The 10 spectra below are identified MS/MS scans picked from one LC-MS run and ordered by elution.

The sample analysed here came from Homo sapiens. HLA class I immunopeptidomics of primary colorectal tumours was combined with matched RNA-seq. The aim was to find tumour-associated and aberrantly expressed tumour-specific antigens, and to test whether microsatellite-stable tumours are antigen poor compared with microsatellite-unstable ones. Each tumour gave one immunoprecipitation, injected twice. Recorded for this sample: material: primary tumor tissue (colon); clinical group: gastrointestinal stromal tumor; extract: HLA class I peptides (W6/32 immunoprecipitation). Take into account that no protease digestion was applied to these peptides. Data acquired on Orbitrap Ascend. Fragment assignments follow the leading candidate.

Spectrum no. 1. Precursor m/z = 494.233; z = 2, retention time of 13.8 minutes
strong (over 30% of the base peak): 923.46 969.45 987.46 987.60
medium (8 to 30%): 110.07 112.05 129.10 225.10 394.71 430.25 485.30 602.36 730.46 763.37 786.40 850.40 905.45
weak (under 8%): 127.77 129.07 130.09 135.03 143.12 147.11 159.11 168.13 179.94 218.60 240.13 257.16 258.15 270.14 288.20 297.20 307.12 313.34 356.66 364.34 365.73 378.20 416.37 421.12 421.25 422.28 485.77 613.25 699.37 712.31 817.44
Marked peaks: y1 147.11, y7 763.37, y8 850.40, b2 225.10, b6 613.25, b6++ 307.12, b7 712.31, b7++ 356.66, y1-H2O 129.10, y1-NH3 130.09, y2-H2O 258.15, y7-CH4SO 699.37, y8-CH4SO 786.40, p 987.46, Imm-H 110.07
Putative IDs:
1. HSSGPM[+15.9949]VEK: 99%
PTMs: oxidation on M6
Chemical formula: C40H66N12O15S
Monoisotopic mass: 986.4491 Da
Matched intensity: 38%
Taxon: Homo sapiens

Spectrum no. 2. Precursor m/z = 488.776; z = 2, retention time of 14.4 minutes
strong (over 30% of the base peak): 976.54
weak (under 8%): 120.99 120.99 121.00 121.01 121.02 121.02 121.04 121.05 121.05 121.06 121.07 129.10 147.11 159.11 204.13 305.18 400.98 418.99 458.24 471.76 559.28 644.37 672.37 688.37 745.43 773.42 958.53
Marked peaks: y1 147.11, y2 204.13, y3 305.18, b4 458.24, b5 559.28, b6 672.37, b7 773.42, y1-H2O 129.10, a6 644.37, a7 745.43, p 976.54
Putative IDs:
1. RTAETITGK: 90%
PTMs: none
Chemical formula: C40H73N13O15
Monoisotopic mass: 975.5349 Da
Matched intensity: 78%
Taxon: Homo sapiens

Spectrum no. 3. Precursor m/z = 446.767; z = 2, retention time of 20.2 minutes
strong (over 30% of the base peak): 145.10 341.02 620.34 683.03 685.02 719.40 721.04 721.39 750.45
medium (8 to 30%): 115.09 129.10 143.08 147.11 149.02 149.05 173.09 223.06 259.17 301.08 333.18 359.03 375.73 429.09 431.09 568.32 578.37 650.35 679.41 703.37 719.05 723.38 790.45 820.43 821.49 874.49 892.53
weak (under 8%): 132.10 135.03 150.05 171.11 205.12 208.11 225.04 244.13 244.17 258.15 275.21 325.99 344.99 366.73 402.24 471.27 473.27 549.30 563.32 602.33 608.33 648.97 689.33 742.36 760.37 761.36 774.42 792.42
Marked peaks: y1 147.11, y2 275.21, y5 578.37, y6 679.41, y7 750.45, y7++ 375.73, y8 821.49, b2 143.08, y1-H2O 129.10, y7-H2O++ 366.73, y8-H2O++ 402.24, a2 115.09, p 892.53
Putative IDs:
1. AAATGFVKK: 90%
PTMs: none
Chemical formula: C41H69N11O11
Monoisotopic mass: 891.5178 Da
Matched intensity: 18%
Taxon: Homo sapiens
Likely interfering peptide: TAASTSRSL/2 at m/z 447.24, with y1 132.10, b2 173.09, b3 244.13, y5 563.32, y6 650.35, y7 721.39, y8 792.42

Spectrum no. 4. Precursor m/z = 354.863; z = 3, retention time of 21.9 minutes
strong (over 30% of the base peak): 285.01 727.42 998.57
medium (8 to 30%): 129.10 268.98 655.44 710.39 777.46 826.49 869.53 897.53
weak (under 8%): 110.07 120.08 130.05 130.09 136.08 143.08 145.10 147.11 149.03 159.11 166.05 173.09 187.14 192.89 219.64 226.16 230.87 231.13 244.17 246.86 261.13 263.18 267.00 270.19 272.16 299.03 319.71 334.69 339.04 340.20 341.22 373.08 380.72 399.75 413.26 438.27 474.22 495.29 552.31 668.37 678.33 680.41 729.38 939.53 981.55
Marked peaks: y1 166.05, b2 270.19, b4++ 263.18, b6 727.42, b7 826.49, b8 897.53, y3-CH4SO 272.16, y5-CH4SO 474.22, b6-NH3 710.39, a8 869.53
Putative IDs:
1. RLVRSDVAM[+15.9949]: 99%
PTMs: oxidation on M9
Chemical formula: C43H79N15O14S
Monoisotopic mass: 1061.5652 Da
Matched intensity: 36%
Taxon: Homo sapiens
Likely interfering peptide: ATLPKNPPPK/3 at m/z 354.88, with y1 147.11, b2 173.09, y2 244.17, y3 341.22, y4 438.27, y5 552.31, y6 680.41, y7 777.46

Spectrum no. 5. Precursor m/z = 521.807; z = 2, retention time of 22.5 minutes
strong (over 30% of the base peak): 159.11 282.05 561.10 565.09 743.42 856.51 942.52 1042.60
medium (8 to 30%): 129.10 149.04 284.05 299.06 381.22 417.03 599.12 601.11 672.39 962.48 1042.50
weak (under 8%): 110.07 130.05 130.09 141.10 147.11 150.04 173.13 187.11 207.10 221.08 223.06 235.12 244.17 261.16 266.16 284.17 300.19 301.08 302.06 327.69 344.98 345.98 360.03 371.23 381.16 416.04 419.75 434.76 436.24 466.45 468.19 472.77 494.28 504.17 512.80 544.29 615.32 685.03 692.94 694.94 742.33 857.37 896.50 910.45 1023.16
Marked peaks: y1 147.11, y2 284.17, y3 381.22, y4 544.29, y5 672.39, y6 743.42, y7 856.51, b2 187.11, b3 300.19, b4 371.23, b8 896.50, y1-H2O 129.10, y1-NH3 130.09, y2-H2O 266.16, a2 159.11, p-H2O++ 512.80, p 1042.60, Imm-H 110.07
Putative IDs:
1. SVIAKYPHK: 99%
PTMs: none
Chemical formula: C49H79N13O12
Monoisotopic mass: 1041.5971 Da
Matched intensity: 41%
Taxon: Homo sapiens

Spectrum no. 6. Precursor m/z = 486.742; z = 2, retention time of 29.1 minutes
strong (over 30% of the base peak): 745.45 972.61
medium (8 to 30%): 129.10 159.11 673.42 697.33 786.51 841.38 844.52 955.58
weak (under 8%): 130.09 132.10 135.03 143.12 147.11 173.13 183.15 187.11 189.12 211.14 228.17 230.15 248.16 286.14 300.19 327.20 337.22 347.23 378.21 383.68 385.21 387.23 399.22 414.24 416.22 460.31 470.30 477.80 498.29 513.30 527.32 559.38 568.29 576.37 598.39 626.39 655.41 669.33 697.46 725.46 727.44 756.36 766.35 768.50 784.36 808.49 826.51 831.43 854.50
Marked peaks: y1 132.10, y2 189.12, b5 568.29, b6 697.33, b7 784.36, b8 841.38, b7-H2O 766.35, b7-H2O++ 383.68, a6 669.33, a7 756.36
Putative IDs:
1. RQGPEESGL: 90%
PTMs: none
Chemical formula: C39H65N13O16
Monoisotopic mass: 971.4672 Da
Matched intensity: 11%
Taxon: Homo sapiens

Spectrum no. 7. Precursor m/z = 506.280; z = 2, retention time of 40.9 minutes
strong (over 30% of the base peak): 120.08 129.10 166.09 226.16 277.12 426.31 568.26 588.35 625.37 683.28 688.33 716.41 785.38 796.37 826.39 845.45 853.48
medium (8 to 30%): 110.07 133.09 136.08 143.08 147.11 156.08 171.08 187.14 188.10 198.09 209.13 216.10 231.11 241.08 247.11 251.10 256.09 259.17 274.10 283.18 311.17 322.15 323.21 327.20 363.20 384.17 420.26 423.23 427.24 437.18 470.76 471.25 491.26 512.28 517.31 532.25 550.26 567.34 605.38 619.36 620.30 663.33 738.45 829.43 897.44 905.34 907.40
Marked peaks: y1 147.11, y4 512.28, y5 625.37, y6 738.45, y7 853.48, y7++ 427.24, y8++ 470.76, b3 274.10, y1-H2O 129.10, b3-H2O 256.09, Imm-H 110.07
Putative IDs:
1. ASDLLEVHK: 90%
PTMs: none
Chemical formula: C44H74N12O15
Monoisotopic mass: 1010.5397 Da
Matched intensity: 16%
Likely interfering peptide: KPPPPAQEF/2 at m/z 505.77, with y1 166.09, b2 226.16, b3 323.21, b4 420.26, b5 517.31, b6 588.35, y6 688.33, b7 716.41, y7 785.38, b8 845.45

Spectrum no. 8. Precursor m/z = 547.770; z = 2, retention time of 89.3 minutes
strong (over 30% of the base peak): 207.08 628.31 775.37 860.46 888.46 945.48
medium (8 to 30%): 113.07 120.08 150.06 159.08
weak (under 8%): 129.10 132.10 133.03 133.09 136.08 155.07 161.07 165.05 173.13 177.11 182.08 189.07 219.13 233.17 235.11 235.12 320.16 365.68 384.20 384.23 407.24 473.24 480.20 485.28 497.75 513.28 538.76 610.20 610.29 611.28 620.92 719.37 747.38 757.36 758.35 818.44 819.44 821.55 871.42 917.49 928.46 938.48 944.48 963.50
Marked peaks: y1 150.06, y2 207.08, y3 320.16, b3 384.23, b4 513.28, b5 628.31, b6 775.37, b7 888.46, b8 945.48, b8++ 473.24, y2-H2O 189.07, b5-H2O 610.29, b5-NH3 611.28, b6-H2O 757.36, b6-NH3 758.35, b7-NH3 871.42, b8-NH3 928.46, a4 485.28, a6 747.38, a7 860.46, a8 917.49, p-H2O++ 538.76, Imm-F 120.08
Putative IDs:
1. RLNEDFLGM: 99%
PTMs: none
Chemical formula: C47H75N13O15S
Monoisotopic mass: 1093.5226 Da
Matched intensity: 85%
Taxon: Homo sapiens

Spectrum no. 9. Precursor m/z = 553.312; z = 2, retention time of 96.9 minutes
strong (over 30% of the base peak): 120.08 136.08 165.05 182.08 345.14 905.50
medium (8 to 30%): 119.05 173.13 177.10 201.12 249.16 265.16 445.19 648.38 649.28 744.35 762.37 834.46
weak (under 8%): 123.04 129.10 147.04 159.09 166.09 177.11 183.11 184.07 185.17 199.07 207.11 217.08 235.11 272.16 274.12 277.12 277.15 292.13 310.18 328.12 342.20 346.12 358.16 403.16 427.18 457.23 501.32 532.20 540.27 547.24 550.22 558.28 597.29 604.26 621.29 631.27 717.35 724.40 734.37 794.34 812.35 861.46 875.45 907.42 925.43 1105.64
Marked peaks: y4 501.32, y5 648.38, y6 834.46, y7 905.50, b2 201.12, b3 272.16, b2-H2O 183.11, a2 173.13, Imm-F 120.08, Imm-W 159.09
Putative IDs:
1. TVAWFVINR: 99%
PTMs: none
Chemical formula: C53H80N14O12
Monoisotopic mass: 1104.6080 Da
Matched intensity: 24%
Taxon: Homo sapiens
Likely interfering peptide: GFSEEVLYY/2 at m/z 553.76, with y1 182.08, b3 292.13, y2 345.14, b5 550.22, b6 649.28, b7 762.37, b8 925.43

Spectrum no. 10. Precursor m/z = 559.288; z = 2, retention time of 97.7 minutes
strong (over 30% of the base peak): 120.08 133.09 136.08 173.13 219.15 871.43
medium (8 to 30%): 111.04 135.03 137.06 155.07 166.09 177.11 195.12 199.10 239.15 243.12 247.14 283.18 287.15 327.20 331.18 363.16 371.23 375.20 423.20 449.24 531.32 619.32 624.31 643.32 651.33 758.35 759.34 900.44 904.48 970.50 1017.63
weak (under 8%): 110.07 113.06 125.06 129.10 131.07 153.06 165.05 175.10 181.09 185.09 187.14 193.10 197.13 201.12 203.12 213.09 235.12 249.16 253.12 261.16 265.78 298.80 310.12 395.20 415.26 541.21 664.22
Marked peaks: y1 166.09, y2 253.12, y4 449.24, y6 643.32, y7 758.35, y8 871.43, y9 970.50, b2 247.14, b6-H2O 651.33, a2 219.15, internal DGH 310.12, internal IDGH 423.20, Imm-H 110.07, Imm-F 120.08
Putative IDs:
1. FVIDGHPVSF: 99%
PTMs: none
Chemical formula: C54H76N12O14
Monoisotopic mass: 1116.5604 Da
Matched intensity: 41%
Taxon: Homo sapiens